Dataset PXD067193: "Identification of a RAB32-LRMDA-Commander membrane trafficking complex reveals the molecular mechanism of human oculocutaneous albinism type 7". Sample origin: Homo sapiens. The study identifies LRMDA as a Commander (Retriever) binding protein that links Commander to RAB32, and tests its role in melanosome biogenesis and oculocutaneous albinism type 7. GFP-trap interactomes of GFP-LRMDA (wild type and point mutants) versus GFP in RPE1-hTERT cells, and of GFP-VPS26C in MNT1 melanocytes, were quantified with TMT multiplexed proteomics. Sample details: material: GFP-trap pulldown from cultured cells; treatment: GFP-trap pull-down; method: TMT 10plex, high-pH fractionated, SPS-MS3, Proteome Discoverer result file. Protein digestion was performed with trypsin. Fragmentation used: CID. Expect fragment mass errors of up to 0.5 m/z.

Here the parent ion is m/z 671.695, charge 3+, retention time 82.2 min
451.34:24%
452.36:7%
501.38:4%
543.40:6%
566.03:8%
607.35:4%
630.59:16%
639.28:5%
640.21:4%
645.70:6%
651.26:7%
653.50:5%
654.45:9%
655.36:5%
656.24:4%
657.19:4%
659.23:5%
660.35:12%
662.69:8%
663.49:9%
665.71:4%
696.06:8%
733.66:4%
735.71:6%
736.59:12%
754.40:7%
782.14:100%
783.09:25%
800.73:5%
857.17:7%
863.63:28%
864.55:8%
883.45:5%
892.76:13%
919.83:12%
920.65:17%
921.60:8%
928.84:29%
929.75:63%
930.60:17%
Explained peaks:
m/z 451.34: y3
m/z 452.36: y3 iso1
m/z 543.40: b3
m/z 630.59: b7++
m/z 696.06: b8++
m/z 754.40: y6
m/z 782.14: b10++
m/z 800.73: y11++
m/z 857.17: y12++
m/z 863.63: b11++
m/z 883.45: y7
m/z 919.83: b12++
Ranking:
1) (+229.16)-AIETK(+229.16)EEMGDYIR	confident
Molecular formula: C82[13C]8H147N19[15N]2O28S
Explained intensity: 42%
Protein: Coiled-coil domain-containing protein 93 (CCDC93, Q567U6)
Residues: 127-139
Precursor neutral mass: 2012.063 Da
Order taken from the database: T4-E6, G9-D10